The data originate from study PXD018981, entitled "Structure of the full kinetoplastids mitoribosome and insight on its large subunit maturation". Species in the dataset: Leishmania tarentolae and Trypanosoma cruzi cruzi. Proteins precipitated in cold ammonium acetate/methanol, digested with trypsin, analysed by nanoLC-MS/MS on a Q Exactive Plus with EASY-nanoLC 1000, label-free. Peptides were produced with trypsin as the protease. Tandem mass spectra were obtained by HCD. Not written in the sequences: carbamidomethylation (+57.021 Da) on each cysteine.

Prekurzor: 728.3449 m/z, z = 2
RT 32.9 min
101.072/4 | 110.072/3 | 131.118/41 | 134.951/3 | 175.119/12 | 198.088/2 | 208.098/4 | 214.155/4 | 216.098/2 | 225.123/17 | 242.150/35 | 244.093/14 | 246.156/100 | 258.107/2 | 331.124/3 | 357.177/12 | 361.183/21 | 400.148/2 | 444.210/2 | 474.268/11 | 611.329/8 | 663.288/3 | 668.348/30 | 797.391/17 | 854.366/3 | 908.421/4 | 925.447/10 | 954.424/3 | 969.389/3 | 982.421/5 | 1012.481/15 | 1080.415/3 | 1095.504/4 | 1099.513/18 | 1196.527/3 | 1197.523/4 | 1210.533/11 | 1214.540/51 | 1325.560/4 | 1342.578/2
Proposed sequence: IQDSSQEGHIDAR (confidence 0.99)
Mods: none
Precursor mass error: +0.2 ppm
Share of listed intensity explained: 87%
Bonds covered: 11 of 12
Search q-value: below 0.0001
From protein: Mitochondrial small ribosomal subunit Rsm22 (LtaPh_2403200, A0A640KIN5)
Position in protein: 971-983
Species: Leishmania tarentolae
Precursor neutral mass: 1454.675 Da
Identified fragments:
101.07,imm(Q)
110.07,imm(H)
175.12,y1
198.09,SQ-18 internal
214.16,a2
216.10,SQ internal
225.12,b2-17
242.15,b2
244.09,QD internal
246.16,y2
258.11,QE internal
331.12,QDS internal
357.18,b3
361.18,y3
444.21,b4
474.27,y4
611.33,y5
663.29,y12-17^2
668.35,y6
797.39,y7
908.42,y8-17
925.45,y8
954.42,a9
982.42,b9
1012.48,y9
1095.50,b10
1099.51,y10
1196.53,y11-18
1197.52,y11-17
1210.53,b11
1214.54,y11